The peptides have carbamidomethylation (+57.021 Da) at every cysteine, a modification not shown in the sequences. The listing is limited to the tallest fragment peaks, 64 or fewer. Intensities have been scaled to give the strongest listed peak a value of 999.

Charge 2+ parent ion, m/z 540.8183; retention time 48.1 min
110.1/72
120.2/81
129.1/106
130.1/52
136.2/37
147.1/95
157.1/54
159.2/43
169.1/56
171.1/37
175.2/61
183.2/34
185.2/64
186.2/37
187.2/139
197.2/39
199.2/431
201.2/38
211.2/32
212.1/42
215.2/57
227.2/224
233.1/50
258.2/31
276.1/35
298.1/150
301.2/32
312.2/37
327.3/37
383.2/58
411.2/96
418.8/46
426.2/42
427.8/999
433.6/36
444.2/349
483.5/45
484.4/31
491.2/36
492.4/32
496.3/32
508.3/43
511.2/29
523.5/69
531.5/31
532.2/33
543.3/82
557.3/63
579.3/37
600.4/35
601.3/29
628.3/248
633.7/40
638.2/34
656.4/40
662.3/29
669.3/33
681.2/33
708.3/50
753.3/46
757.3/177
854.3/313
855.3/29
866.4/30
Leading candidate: ILPEALPAEK
Probability correct: 0.99
Modified residues: none
Calculated mass: 1079.6227 Da
Matched intensity: 57%
Bonds covered: 7 of 9
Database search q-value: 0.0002
Neutral mass: 1079.622 Da
Stretches of unproven order: P7-A8
Fragment ions:
110.1/72 ?
120.2/81 ?
129.1/106 y1-18
130.1/52 ?
136.2/37 ?
147.1/95 y1
157.1/54 ?
159.2/43 ?
169.1/56 ?
171.1/37 ?
175.2/61 ?
183.2/34 ?
185.2/64 ?
186.2/37 ?
187.2/139 ?
197.2/39 ?
199.2/431 a2
201.2/38 ?
211.2/32 ?
212.1/42 ?
215.2/57 ?
227.2/224 b2
233.1/50 ?
258.2/31 y2-18
276.1/35 y2
298.1/150 ?
301.2/32 ?
312.2/37 ?
327.3/37 ?
383.2/58 ?
411.2/96 ?
418.8/46 ?
426.2/42 y4-18
427.8/999 y8^2
433.6/36 ?
444.2/349 y4
483.5/45 ?
484.4/31 ?
491.2/36 ?
492.4/32 ?
496.3/32 a5
508.3/43 ?
511.2/29 ?
523.5/69 ?
531.5/31 ?
532.2/33 ?
543.3/82 ?
557.3/63 y5
579.3/37 ?
600.4/35 ?
601.3/29 ?
628.3/248 y6
633.7/40 ?
638.2/34 ?
656.4/40 ?
662.3/29 ?
669.3/33 ?
681.2/33 ?
708.3/50 ?
753.3/46 ?
757.3/177 y7
854.3/313 y8
855.3/29 y8 M+1
866.4/30 ?

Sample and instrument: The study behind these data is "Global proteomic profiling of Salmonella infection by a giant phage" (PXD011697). Derived from Salmonella phage SPN3US. Recorded for this sample: material: cells; medium: M9CA medium with glucose. Peptides were produced with trypsin as the protease. Tandem mass spectra were obtained on Orbitrap Fusion Lumos. The fragment scans are low resolution (about ±0.5 m/z).